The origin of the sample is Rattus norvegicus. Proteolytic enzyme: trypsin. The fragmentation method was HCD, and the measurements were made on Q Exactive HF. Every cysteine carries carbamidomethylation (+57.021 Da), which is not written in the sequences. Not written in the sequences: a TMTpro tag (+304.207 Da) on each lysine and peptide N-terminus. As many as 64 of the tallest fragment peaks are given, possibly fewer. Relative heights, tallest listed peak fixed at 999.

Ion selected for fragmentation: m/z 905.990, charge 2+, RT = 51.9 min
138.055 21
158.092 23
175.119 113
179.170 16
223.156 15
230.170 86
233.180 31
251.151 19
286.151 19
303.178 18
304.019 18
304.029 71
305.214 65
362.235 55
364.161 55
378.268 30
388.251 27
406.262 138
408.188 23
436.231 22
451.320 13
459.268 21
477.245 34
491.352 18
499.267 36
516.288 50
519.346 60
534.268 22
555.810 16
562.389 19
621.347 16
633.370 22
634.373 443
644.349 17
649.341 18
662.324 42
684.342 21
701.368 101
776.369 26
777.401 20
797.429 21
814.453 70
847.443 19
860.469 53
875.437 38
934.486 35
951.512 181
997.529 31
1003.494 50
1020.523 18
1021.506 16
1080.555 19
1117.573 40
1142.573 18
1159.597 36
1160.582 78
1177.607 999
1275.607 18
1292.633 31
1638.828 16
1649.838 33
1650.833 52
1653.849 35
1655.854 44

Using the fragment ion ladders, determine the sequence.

The neutral mass is 1809.965 Da for the 2+ precursor at m/z 905.990.

Starting from water plus a proton (19.018), the y series reads from the C-terminus:
y1 175.119: +156.101 = R
y2 303.178: +128.059 = Q
y(n) 459.268: +156.090 = a mass that would fit R, or G + V
y(n) 516.288: +57.020 = G
y(n) 644.349: +128.061 = Q
y(n) 701.368: +57.019 = G
y(n) 814.453: +113.085 = L/I
y(n) 951.512: +137.059 = H
y(n) 1080.555: +129.043 = E
y(n) 1177.607: +97.052 = P
y(n) 1292.633: +115.026 = D
Delta (MH+ - last y): 518.34 = a mass that would fit L/I + T, after taking off the terminal +304.21

b fragments, read from the N-terminus, starting with one proton (1.007):
b1 406.262: +405.255 = T with the terminal +304.21
b2 519.346: +113.084 = L/I
b3 634.373: +115.027 = D
b5 860.469: +226.096 = a mass that would fit E + P
b6 997.529: +137.060 = H

Sequence with mass gaps: TLDPEHLGQG[156.090 Da]QR. Mass does not tell L from I, so L stands for either.

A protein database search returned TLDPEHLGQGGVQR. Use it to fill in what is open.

156.090 Da is GV, whose residues add up to 156.090.
The whole peptide comes to 1809.966 Da, against 1809.965 measured.

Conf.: 99%
Fragment assignments: 175.12 y1, 303.18 y2, 459.27 y4, 516.29 y5, 644.35 y6, 701.37 y7, 814.45 y8, 951.51 y9, 1080.56 y10, 1177.61 y11, 1292.63 y12, 406.26 b1, 519.35 b2, 634.37 b3, 860.47 b5, 997.53 b6, 555.81 b7²⁺, 158.09 y1-NH3, 286.15 y2-NH3, 499.27 y5-NH3, 684.34 y7-NH3, 797.43 y8-NH3, 934.49 y9-NH3, 1159.60 y11-H2O, 1160.58 y11-NH3, 1275.61 y12-NH3, 378.27 a1, 491.35 a2, 223.16 internal HL-CO, 251.15 internal HL, 364.16 internal PEH, 436.23 internal HLGQ, 477.25 internal PEHL, 534.27 internal PEHLG, 662.32 internal PEHLGQ, 305.21 cleaved tag